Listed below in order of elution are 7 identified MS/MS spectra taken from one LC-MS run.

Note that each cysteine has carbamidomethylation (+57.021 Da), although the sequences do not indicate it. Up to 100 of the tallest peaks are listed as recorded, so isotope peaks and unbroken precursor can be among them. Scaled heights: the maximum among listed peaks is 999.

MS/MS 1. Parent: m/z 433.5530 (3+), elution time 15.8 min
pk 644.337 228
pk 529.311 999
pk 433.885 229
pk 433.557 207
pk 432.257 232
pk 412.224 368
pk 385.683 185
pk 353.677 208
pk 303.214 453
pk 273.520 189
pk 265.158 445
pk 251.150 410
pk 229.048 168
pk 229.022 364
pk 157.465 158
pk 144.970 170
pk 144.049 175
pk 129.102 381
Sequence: HLM(ox)EKDPEKR (0.90)
Precursor mass error: -5.9 ppm
Intensity explained: 59%
From protein: Calcium/calmodulin-dependent protein kinase type 1 (CAMK1, Q14012)
Species: Homo sapiens
Annotation: 529.31 is y4 | 303.21 is y2 | 265.16 is y4^2 | 251.15 is b2 | 412.22 is precursor-CH4SO^3 | 644.34 is y5 | 433.56 is precursor^3 | 385.68 is b6^2

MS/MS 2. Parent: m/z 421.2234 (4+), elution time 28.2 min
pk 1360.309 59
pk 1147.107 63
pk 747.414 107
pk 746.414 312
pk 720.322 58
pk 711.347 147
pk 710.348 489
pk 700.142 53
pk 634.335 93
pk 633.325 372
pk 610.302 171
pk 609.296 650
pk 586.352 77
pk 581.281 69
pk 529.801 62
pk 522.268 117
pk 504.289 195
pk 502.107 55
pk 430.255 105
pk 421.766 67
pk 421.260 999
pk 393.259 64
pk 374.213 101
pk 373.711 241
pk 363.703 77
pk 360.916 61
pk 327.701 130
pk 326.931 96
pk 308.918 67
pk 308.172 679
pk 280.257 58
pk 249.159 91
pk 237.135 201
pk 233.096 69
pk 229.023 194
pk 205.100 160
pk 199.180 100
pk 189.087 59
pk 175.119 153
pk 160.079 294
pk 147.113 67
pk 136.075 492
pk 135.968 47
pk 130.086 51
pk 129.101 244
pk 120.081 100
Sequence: VKEESSYILESNRK (0.90)
Precursor mass error: -2.2 ppm
Intensity explained: 30%
From protein: Protein RUFY3 (RUFY3, Q7L099)
Species: Homo sapiens
Annotation: 136.08 is imm. Y | 633.33 is y5 | 746.41 is y6 | 129.10 is y1-H2O | 373.71 is y6^2 | 504.29 is y4 | 747.41 is y6 isotope | 430.26 is y7^2 | 374.21 is y6^2 isotope | 634.34 is y5 isotope | 581.28 is b10-NH3^2 | 147.11 is y1 | 130.09 is y1-NH3

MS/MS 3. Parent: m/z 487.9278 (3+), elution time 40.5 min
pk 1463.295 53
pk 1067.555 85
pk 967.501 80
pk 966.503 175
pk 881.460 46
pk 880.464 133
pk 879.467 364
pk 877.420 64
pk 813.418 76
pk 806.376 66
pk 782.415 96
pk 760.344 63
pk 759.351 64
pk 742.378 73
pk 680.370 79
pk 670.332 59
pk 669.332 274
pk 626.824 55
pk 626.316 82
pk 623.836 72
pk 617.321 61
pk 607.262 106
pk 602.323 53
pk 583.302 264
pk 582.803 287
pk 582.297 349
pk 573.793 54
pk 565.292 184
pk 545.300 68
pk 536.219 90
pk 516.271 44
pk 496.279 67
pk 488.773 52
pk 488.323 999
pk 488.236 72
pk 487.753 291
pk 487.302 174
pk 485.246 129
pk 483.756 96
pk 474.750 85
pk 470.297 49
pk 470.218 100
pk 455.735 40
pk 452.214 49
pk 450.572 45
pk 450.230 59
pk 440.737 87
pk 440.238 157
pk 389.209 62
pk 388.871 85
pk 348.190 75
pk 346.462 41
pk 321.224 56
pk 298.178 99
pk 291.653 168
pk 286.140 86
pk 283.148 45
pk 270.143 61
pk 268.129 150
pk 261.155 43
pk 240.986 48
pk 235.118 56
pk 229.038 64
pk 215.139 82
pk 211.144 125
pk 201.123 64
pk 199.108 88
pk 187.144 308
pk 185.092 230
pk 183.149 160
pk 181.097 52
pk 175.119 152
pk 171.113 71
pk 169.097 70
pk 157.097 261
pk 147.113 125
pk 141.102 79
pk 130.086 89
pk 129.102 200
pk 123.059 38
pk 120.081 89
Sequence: LPSPTSPLSPHSNK (0.99)
Precursor mass error: -0.5 ppm
Intensity explained: 56%
From protein: Protein piccolo (PCLO, Q9Y6V0)
Species: Homo sapiens
Annotation: 879.47 is y8 | 582.30 is y5 | 669.33 is y6 | 583.30 is y5 isotope | 157.10 is internal PS-CO | 185.09 is internal PS | 129.10 is y1-H2O | 565.29 is b6-H2O | 966.50 is y9 | 291.65 is y5^2 | 183.15 is a2 | 440.24 is y8^2 | 268.13 is internal SPT-H2O | 880.46 is y8 isotope | 485.25 is y4 | 147.11 is y1 | 211.14 is b2 | 298.18 is b3 | 483.76 is y9^2 | 782.42 is y7 | 130.09 is y1-NH3 | 199.11 is internal PT | 440.74 is y8^2 isotope | 286.14 is internal SPT | 388.87 is y11^3 | 1067.56 is y10 | 474.75 is y9-H2O^2 | 626.32 is y12^2 | 967.50 is y9 isotope | 680.37 is b7 | 348.19 is y3 | 171.11 is internal PT-CO | 496.28 is b5 | 201.12 is internal LS | 389.21 is y11^3 isotope | 617.32 is y12-H2O^2 | 450.23 is y13^3 | 670.33 is y6 isotope | 235.12 is internal PH | 573.79 is y11-H2O^2 | 181.10 is internal PT-H2O | 881.46 is y8 2nd isotope | 261.16 is y2

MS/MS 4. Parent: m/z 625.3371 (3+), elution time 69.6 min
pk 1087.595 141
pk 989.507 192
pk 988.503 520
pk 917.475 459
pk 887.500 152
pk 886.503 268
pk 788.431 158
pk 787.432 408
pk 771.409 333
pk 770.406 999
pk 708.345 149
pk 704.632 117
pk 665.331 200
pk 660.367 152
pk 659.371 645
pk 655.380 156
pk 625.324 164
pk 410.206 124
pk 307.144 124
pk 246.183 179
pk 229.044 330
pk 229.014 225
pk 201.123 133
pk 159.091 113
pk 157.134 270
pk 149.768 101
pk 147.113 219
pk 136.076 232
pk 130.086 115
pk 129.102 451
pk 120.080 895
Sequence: KVEQGLDFAVQGQLDVK (0.99)
Precursor mass error: -2.7 ppm
Intensity explained: 70%
From protein: Microtubule-associated protein 2 (MAP2, P11137)
Species: Homo sapiens
Annotation: 770.41 is b7 | 120.08 is imm. F | 659.37 is y6 | 988.50 is b9 | 917.48 is b8 | 129.10 is y1-H2O | 787.43 is y7 | 771.41 is b7 isotope | 886.50 is y8 | 147.11 is y1 | 989.51 is b9 isotope | 246.18 is y2 | 788.43 is y7 isotope | 655.38 is b6 | 887.50 is y8 isotope | 130.09 is y1-NH3

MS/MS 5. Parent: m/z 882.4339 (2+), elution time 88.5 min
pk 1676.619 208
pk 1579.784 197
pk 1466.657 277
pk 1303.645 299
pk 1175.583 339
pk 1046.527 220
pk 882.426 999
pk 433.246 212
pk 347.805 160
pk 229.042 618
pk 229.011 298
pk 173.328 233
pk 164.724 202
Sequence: SPLYQECILAEVEGR (0.90)
Precursor mass error: -1.6 ppm
Intensity explained: 25%
From protein: Regulator of G-protein signaling 12 (RGS12, O14924)
Species: Homo sapiens
Annotation: 1175.58 is b10 | 1303.65 is y11 | 1046.53 is y9 | 1579.78 is y13

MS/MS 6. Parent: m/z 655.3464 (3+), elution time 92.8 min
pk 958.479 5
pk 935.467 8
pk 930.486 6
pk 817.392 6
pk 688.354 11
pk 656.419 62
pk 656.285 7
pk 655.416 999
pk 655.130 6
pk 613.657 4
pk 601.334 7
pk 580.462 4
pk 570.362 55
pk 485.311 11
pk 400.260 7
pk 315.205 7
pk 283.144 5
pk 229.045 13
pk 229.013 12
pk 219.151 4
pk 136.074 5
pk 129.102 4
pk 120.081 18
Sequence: KM(ox)IDQVFGVLESPELSR (0.90)
Precursor mass error: +4.5 ppm
Intensity explained: 4%
From protein: Centrosomal protein of 170 kDa protein B (CEP170B, Q9Y4F5)
Species: Homo sapiens
Annotation: 120.08 is imm. F | 688.35 is y6 | 935.47 is b8 | 601.33 is y5 | 930.49 is y8 | 817.39 is y7

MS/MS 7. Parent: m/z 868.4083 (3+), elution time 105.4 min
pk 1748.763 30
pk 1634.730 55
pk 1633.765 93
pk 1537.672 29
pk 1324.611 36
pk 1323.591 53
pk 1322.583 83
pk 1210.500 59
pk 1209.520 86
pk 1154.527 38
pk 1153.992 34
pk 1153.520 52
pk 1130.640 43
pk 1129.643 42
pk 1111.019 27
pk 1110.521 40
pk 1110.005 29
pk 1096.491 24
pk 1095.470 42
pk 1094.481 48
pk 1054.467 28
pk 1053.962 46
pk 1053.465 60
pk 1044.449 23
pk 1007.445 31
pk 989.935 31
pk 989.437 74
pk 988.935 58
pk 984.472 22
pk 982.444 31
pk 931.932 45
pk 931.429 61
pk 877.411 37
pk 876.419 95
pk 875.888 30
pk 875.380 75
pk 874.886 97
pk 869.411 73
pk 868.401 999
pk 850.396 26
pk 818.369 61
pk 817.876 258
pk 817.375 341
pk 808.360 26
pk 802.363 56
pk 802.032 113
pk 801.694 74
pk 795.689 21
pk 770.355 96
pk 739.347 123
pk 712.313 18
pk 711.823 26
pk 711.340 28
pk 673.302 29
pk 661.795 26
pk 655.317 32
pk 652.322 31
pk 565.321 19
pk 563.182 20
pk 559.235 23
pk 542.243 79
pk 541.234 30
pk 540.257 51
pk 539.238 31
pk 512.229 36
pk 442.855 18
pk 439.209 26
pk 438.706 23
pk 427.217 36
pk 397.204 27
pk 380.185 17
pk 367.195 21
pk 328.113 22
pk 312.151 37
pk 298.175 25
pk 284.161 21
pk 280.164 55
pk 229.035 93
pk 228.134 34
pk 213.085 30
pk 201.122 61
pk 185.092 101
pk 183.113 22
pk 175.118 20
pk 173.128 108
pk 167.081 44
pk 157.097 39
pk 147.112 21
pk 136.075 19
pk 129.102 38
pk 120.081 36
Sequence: SLPSLEDIDPDVLDSMHSLGCFR (0.99)
Precursor mass error: -0.5 ppm
Intensity explained: 67%
From protein: Serine/threonine-protein kinase BRSK2 (BRSK2, Q8IWQ3)
Species: Homo sapiens
Annotation: 868.40 is precursor^3 | 817.38 is y14^2 | 817.88 is y14^2 isotope | 739.35 is y6 | 173.13 is a2 | 185.09 is internal PS | 874.89 is y15^2 | 876.42 is y7 | 1209.52 is y10 | 1322.58 is y11 | 542.24 is internal PSLED | 875.38 is y15^2 isotope | 989.44 is y17^2 isotope | 931.43 is y16^2 | 201.12 is b2 | 1053.47 is y18^2 | 988.94 is y17^2 | 280.16 is b3-H2O | 1323.59 is y11 isotope | 1153.52 is y20^2 | 1094.48 is y9 | 1053.96 is y18^2 isotope | 931.93 is y16^2 isotope | 167.08 is internal PS-H2O | 157.10 is internal PS-CO | 427.22 is internal PSLE | 120.08 is imm. F | 1007.45 is y8 | 652.32 is y5 | 539.24 is y4 | 989.94 is y17^2 2nd isotope | 1748.76 is y15 | 875.89 is y15^2 2nd isotope | 213.09 is internal DP | 1110.01 is y19^2 | 1054.47 is y18^2 2nd isotope | 711.34 is y12^2 | 808.36 is y14-H2O^2 | 661.80 is y11^2 | 298.18 is b3 | 438.71 is y7^2 | 1044.45 is y18-H2O^2 | 328.11 is internal DPD | 183.11 is b2-H2O | 367.20 is b4-H2O | 175.12 is y1

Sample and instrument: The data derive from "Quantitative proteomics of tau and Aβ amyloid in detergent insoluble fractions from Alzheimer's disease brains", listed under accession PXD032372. The biological material was derived from Homo sapiens. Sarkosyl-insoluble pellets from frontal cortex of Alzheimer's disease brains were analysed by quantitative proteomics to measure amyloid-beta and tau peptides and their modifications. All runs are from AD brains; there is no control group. Digestion enzyme: trypsin. Measured on Orbitrap Eclipse (HCD).